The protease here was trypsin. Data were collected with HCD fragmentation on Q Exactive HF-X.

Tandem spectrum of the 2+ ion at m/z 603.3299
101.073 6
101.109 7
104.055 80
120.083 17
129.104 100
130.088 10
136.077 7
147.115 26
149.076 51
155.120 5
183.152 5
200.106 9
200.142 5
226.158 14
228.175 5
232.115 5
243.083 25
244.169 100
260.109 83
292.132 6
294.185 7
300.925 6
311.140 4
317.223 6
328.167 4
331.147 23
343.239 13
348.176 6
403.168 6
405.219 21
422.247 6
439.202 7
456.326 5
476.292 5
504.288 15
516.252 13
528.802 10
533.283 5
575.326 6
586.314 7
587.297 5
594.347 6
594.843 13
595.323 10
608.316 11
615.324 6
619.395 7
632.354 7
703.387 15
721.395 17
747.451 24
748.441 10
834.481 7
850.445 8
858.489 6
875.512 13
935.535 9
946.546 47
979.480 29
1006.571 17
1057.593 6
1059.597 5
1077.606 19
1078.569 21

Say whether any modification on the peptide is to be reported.
Negative.

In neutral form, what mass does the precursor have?
A neutral mass of 1204.645 Da follows from (m/z − 1.00728) × 2.

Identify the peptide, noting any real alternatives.
1) MQAQGAYLVPK | 99%

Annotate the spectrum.
101.073 = immonium Q | 101.109 = immonium K | 104.055 = immonium M | 129.104 = y(1)-H2O | 130.088 = y(1)-NH3 | 136.077 = immonium Y | 147.115 = y(1) | 200.106 = internal QA | 226.158 = y(2)-H2O | 232.115 = a(2) | 243.083 = b(2)-NH3 | 244.169 = y(2) | 260.109 = b(2) | 292.132 = internal GAY | 328.167 = internal QAQ | 331.147 = b(3) | 343.239 = y(3) | 405.219 = internal GAYL | 456.326 = y(4) | 619.395 = y(5) | 747.451 = y(7) | 858.489 = y(8)-NH3 | 875.512 = y(8) | 946.546 = y(9)
Probably mixed in: KAATLFQEGLK (2+, m/z 603.36): 200.142 = b(2) | 317.223 = y(3) | 721.395 = y(6) | 834.481 = y(7) | 935.535 = y(8) | 1006.571 = y(9) | 1059.597 = b(10) | 1077.606 = y(10)